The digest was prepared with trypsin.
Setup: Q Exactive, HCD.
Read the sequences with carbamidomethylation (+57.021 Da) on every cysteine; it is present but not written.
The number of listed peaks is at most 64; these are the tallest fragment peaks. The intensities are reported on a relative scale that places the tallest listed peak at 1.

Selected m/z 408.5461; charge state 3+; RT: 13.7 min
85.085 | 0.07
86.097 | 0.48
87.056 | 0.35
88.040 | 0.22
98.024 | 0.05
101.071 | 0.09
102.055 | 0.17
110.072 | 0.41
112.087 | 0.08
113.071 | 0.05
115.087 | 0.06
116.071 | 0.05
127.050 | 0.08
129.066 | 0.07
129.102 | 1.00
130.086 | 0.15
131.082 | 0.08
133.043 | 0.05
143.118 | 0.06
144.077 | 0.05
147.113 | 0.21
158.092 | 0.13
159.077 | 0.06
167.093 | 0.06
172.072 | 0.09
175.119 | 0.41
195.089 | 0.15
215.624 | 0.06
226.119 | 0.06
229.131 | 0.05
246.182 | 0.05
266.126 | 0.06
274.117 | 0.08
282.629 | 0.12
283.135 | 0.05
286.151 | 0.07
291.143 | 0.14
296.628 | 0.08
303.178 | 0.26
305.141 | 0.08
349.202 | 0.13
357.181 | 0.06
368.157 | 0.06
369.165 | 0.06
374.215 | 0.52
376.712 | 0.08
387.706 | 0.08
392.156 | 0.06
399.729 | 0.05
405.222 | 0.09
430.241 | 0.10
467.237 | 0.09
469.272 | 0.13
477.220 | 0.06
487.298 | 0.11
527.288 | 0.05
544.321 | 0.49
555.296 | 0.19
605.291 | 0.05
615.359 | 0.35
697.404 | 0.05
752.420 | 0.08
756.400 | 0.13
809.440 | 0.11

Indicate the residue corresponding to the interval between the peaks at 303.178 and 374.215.
The peaks are 71.037 apart, matching alanine (A) with residue mass 71.037.

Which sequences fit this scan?
1. NGDKGHAGLAGAR 0.99

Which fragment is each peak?
- 374.215: y4
- 544.321: y6
- 86.097: imm L/I
- 110.072: imm H
- 175.119: y1
- 615.359: y7
- 87.056: a1
- 303.178: y3
- 88.040: imm D
- 555.296: y12^2+
- 195.089: GH internal
- 469.272: y10^2+
- 158.092: y1-NH3
- 487.298: y5
- 809.440: y9
- 405.222: y9^2+
- 101.071: AG-CO internal
- 172.072: b2
- 376.712: y8^2+
- 305.141: b6^2+
- 112.087: imm R-NH3
- 296.628: b6-NH3^2+
- 752.420: y8
- 129.066: AG internal
- 286.151: y3-NH3
- 167.093: GH-CO internal
- 266.126: GHA internal
- 144.077: a2
- 229.131: y2-NH3

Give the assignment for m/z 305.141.
m/z 305.141, ion b6^2+, the first 6 residues (NGDKGH), charge 2+.

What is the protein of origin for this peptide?
Collagen alpha-2(I) chain (COL1A2, P08123), residues 507 to 519.